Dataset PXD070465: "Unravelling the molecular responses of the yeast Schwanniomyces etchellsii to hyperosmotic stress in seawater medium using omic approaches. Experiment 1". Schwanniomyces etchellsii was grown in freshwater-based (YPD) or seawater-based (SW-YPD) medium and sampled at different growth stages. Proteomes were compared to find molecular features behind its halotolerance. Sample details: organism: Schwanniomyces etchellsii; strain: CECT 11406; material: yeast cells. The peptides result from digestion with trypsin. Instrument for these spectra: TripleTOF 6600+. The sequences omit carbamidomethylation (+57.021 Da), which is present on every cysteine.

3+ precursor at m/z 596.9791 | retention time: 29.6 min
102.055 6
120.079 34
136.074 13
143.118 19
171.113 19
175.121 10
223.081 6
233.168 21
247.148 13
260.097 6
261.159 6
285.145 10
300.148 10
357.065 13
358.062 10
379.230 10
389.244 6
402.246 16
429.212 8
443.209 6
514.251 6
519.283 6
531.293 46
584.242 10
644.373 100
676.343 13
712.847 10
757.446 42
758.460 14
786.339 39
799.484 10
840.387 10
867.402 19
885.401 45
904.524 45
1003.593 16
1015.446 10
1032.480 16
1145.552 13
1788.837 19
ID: AVNGGSDGQVFLLENLR
ID confidence: firm
PTMs: none | Elemental formula: C77H125N23O26 | Mass error: -0.6 ppm | Share of listed intensity explained: 71% | Bond coverage: 8 of 16 | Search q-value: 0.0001 | Precursor neutral mass: 1787.915 Da | Stretches of unproven order: A1-V2, N3-Q9, N15-L16
Identified fragments: 102.055: imm(E), 120.079: imm(F), 143.118: a2, 171.113: b2, 175.121: y1, 261.159: int. FL, 379.230: y6^2, 402.246: y3, 531.293: y4, 584.242: b7-NH3, 644.373: y5, 757.446: y6, 786.339: b9, 867.402: b10-H2O, 885.401: b10, 904.524: y7, 1003.593: y8, 1015.446: b11-NH3, 1032.480: b11, 1145.552: b12